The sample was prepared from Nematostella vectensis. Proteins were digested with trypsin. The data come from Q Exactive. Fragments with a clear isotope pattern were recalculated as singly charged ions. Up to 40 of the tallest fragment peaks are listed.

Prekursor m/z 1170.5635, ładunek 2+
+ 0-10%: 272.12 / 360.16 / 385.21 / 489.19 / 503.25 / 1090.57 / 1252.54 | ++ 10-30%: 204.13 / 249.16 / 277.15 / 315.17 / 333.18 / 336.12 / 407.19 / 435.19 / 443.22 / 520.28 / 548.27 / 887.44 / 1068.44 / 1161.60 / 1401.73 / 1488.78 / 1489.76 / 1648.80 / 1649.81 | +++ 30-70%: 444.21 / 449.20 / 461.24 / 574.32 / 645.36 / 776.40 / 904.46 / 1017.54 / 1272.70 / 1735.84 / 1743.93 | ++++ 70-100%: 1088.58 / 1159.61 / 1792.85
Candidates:
1. LYGDVGSC(cam)SELAALQMAIQEGK - firm, 99%
PTMs: carbamidomethylation on C8; Formula: C99H162N26O35S2; Monoisotopic mass: 2339.1137 Da; Mass error: -0.5 ppm; Matched intensity: 90%; Bond coverage: 18 of 21; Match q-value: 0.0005; Source protein: Carbonic anhydrase (NEMVEDRAFT_v1g186479, A7S717); Taxon: Nematostella vectensis; Order not shown by the fragments: L1-Y2, G3-D4, G21-K22
Fragment assignments:
| m/z | ion |
|---|---|
| 204.13 | y2 |
| 249.16 | a2 |
| 272.12 | int(GDV) |
| 277.15 | b2 |
| 315.17 | y3-H2O |
| 333.18 | y3 |
| 336.12 | int(YGD) |
| 385.21 | int(ELAA) |
| 435.19 | int(YGDV) |
| 443.22 | y4-H2O |
| 444.21 | y4-NH3 |
| 449.20 | b4 |
| 461.24 | y4 |
| 520.28 | a5 |
| 548.27 | b5 |
| 574.32 | y5 |
| 645.36 | y6 |
| 776.40 | y7 |
| 887.44 | y8-NH3 |
| 904.46 | y8 |
| 1017.54 | y9 |
| 1068.44 | b10 |
| 1088.58 | y10 |
| 1159.61 | y11 |
| 1252.54 | b12 |
| 1272.70 | y12 |
| 1401.73 | y13 |
| 1488.78 | y14 |
| 1648.80 | y15 |
| 1649.81 | y15 M+1 |
| 1735.84 | y16 |
| 1792.85 | y17 |